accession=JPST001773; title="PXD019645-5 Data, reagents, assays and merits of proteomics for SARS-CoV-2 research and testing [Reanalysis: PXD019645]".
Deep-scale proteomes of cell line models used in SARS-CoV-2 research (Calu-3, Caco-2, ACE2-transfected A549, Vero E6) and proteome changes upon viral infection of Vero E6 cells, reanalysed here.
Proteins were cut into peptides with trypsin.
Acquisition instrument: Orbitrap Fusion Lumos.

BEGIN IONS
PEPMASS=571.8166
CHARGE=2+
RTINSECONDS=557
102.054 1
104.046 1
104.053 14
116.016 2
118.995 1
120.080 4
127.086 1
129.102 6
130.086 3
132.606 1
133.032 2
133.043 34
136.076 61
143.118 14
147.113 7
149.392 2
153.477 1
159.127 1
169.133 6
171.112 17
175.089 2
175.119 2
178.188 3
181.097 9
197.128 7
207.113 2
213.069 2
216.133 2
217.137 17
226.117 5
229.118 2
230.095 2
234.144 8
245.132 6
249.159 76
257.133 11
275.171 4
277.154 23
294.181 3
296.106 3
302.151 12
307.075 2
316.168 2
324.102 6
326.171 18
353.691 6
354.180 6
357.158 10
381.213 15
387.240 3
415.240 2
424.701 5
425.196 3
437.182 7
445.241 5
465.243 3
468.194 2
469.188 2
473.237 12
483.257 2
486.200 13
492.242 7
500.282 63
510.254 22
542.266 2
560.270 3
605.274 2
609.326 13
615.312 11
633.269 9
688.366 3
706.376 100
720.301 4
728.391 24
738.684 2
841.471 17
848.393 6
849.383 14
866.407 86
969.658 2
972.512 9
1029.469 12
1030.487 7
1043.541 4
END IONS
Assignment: VAMILDPQQK (0.99)
Modified residues: none
Theoretical neutral mass: 1141.6165 Da
Precursor error: +1.9 ppm
Intensity explained: 25%
Bond coverage: 8 of 9
Precursor neutral mass: 1141.619 Da
Order not shown by the fragments: P7-Q8
Identified fragments: 500.28 y4 | 728.39 y6 | 326.17 internal-LDP | 841.47 y7 | 171.11 b2 | 143.12 a2 | 104.05 Imm-M | 302.15 b3 | 615.31 y5 | 972.51 y8 | 147.11 y1 | 129.10 y1-18 | 1043.54 y9 | 275.17 y2 | 130.09 y1-17 | 387.24 a4 | 316.17 internal-AMI | 415.24 b4 | 483.26 y4-17